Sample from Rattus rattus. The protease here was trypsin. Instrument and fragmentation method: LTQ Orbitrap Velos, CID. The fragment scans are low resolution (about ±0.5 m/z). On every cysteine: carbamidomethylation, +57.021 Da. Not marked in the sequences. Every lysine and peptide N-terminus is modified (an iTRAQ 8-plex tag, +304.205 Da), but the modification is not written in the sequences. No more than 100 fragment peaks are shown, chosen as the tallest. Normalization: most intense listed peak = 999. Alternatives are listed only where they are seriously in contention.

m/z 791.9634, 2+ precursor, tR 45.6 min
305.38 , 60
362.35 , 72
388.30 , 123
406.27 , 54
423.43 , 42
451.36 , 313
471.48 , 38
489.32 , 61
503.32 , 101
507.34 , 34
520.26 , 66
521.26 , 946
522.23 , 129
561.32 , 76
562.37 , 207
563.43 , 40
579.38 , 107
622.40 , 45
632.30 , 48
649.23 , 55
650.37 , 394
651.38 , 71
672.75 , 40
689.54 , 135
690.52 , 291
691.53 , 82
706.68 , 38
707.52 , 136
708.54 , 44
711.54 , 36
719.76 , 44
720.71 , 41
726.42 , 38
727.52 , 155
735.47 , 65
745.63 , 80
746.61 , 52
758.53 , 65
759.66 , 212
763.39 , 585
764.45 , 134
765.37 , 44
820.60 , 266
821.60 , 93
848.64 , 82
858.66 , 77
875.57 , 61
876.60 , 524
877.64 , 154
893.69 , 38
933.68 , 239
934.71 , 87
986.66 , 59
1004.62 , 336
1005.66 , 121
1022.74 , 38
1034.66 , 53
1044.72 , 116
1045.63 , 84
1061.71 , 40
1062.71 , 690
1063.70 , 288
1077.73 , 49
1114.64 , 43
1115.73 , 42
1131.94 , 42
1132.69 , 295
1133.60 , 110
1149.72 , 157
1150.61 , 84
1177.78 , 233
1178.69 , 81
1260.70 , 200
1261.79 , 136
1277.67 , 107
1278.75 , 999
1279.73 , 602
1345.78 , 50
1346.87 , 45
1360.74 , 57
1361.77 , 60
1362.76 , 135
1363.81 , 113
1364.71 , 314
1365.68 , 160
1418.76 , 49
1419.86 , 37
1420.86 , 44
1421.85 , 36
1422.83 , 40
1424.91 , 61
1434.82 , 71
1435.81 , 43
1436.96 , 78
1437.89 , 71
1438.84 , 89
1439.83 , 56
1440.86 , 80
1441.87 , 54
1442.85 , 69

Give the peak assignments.
y(1) +K	451.36
y(2) +Q	579.38
y(3) +Q	707.52
y(4) +I	820.60
y(5) +L	933.68
y(6) +E	1062.71
y(7) +D	1177.78
b(1) +T	406.27
b(2) +D	521.26
b(3) +E	650.37
b(4) +L	763.39
b(5) +I	876.60
b(6) +Q	1004.62
b(7) +Q	1132.69
y(2)-NH3	562.37
y(3)-H2O	689.54
y(3)-NH3	690.52
y(6)-H2O	1044.72
b(2)-H2O	503.32
b(3)-H2O	632.30
b(6)-H2O	986.66
b(7)-H2O	1114.64
a(3)	622.40
a(4)	735.47
b(2) 13C	522.23
y(2)-NH3 13C	563.43
b(3) 13C	651.38
y(3)-NH3 13C	691.53
y(3) 13C	708.54
b(4) 13C	764.45
y(4) 13C	821.60
b(5) 13C	877.64
y(5) 13C	934.71
b(6) 13C	1005.66
y(6)-H2O 13C	1045.63
y(6) 13C	1063.70
b(7) 13C	1133.60
y(7) 13C	1178.69

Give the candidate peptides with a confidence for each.
TDELIQQK
Estimated confidence: secure, 99%

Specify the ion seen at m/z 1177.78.
Peak at m/z 1177.78, assigned y(7): the last 7 residues (DELIQQK), charge 1+.

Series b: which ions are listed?
b1, b2, b3, b4, b5, b6 and b7.

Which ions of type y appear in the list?
y1, y2, y3, y4, y5, y6 and y7.